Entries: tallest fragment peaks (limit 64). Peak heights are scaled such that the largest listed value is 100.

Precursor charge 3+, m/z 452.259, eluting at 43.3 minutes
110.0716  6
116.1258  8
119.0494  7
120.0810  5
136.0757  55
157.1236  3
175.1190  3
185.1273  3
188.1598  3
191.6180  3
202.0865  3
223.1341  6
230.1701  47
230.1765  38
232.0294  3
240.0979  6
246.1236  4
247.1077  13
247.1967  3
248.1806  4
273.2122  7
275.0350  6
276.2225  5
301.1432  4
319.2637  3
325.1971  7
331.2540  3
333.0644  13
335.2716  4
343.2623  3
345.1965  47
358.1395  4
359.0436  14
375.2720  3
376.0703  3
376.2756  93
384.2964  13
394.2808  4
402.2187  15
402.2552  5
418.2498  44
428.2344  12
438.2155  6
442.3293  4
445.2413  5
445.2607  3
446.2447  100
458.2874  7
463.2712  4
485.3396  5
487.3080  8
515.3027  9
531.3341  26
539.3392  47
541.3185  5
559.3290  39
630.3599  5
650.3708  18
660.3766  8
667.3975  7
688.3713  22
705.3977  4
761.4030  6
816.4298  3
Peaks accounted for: 376.2756 is y1 | 539.3392 is y2 | 667.3975 is y3 | 345.1965 is b1 | 446.2447 is b2 | 559.3290 is b3 | 688.3713 is b4 | 816.4298 is b5 | 650.3708 is y3-17 | 428.2344 is b2-18 | 541.3185 is b3-18 | 418.2498 is a2 | 531.3341 is a3 | 660.3766 is a4 | 136.0757 is immonium Y | 230.1701 is whole tag
Top candidate: (tmt)-DTIEQYK(tmt) (prob. 0.99)
Elemental formula: C55[13C]8H101N11[15N]2O19
Calculated mass: 1353.7546 Da
Protein match: Unconventional myosin-Id (MYO1D, O94832)
Location: 61-67
Species: Homo sapiens

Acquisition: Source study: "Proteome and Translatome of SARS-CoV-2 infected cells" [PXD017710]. Organism: Homo sapiens. Sample details: run type: fraction series; material: cells; fraction: 3. The digesting enzyme was trypsin. Run on Q Exactive HF, fragmented with HCD.